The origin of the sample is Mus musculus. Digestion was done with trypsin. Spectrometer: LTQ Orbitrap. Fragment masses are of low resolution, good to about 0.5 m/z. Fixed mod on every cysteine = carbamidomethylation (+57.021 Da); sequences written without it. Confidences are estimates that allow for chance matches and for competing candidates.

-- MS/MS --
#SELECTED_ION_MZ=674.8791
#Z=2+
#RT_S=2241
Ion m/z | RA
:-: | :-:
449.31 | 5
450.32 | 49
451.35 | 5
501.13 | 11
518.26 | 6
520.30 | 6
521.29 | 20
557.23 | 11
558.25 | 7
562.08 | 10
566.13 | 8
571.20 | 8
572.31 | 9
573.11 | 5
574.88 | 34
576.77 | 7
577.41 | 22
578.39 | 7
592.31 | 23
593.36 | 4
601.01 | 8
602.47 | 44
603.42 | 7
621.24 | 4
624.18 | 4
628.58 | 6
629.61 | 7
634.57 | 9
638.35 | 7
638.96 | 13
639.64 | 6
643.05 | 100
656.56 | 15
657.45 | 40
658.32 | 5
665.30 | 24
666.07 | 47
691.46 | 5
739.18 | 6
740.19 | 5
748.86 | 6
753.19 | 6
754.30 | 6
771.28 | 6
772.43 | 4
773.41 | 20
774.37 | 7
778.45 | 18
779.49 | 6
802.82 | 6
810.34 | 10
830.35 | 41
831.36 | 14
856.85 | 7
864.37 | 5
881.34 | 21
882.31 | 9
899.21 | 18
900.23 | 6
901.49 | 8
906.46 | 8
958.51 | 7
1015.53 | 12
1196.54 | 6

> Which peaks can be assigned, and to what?
m/z 450.32: y4
m/z 521.29: y5 +A
m/z 592.31: y6 +A
m/z 691.46: y7 +V
m/z 778.45: y8 +S
m/z 906.46: y9 +Q
m/z 574.88: y11^2 +NQ
m/z 571.20: b5
m/z 658.32: b6 +S
m/z 1196.54: b12
m/z 810.34: b8-H2O
m/z 881.34: b9-H2O
m/z 666.07: precursor-H2O^2
m/z 451.35: y4+i
m/z 593.36: y6+i
m/z 779.49: y8+i
m/z 882.31: b9-H2O+i

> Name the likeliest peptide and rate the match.
  TVNQQSVAAPTVK(+6.02): 0.99

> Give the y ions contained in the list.
y4, y5, y6, y7, y8, y9 and y11.

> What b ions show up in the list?
b5, b6 and b12.

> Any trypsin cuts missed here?
None were missed.